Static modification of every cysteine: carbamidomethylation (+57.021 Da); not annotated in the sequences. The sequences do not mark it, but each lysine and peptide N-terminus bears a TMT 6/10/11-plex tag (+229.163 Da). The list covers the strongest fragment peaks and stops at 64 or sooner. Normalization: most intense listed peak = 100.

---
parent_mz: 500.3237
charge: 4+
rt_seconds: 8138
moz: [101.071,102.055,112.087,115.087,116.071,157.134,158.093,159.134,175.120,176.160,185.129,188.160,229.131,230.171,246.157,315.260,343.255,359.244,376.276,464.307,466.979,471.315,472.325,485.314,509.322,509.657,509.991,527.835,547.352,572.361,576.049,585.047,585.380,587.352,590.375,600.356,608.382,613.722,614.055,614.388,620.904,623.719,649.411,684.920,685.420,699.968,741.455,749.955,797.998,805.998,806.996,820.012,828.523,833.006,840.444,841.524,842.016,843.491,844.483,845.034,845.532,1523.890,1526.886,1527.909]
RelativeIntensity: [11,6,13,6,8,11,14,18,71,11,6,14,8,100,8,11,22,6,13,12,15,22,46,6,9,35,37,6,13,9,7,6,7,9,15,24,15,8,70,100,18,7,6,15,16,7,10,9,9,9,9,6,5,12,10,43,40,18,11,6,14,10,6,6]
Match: LQEPKKDLIAR
Confidence in the match: secure
Lower-ranked matches: none
Elemental formula: C82[13C]12H163N20[15N]3O23; Calculated monoisotopic mass: 1997.2606 Da; Mass error: +2.6 ppm; Cleavages seen: 9 of 10; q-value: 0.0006; Protein match: Phosphorylated adapter RNA export protein (Phax, Q9JJT9); Protein's organism: Mus musculus; Residues whose order the peaks leave open: P4-K5
Assignments:
175.12	y1
246.16	y2
359.24	y3
472.33	y4
587.35	y5
699.97	y8^2
466.98	y8^3
509.99	y9^3
828.52	y10^2
343.26	b1
471.32	b2
600.36	b3
527.84	b5^2
509.66	b7^3
547.35	b8^3
585.05	b9^3
158.09	y1-NH3
229.13	y2-NH3
315.26	a1
572.36	a3
101.07	immonium Q
102.06	immonium E
112.09	immonium R-NH3
230.17	tag ion
585.38	b9^3 iso1

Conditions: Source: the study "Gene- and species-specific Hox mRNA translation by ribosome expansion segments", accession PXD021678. Species of origin: Mus musculus. Recorded for this sample: strain: C3H/10T1/2; material: cell lysate; extract: 4xS1m aptamer RNA pulldown, RNase A eluate. Digestion enzyme: trypsin. Instrument: LTQ Orbitrap Elite; fragmentation: HCD.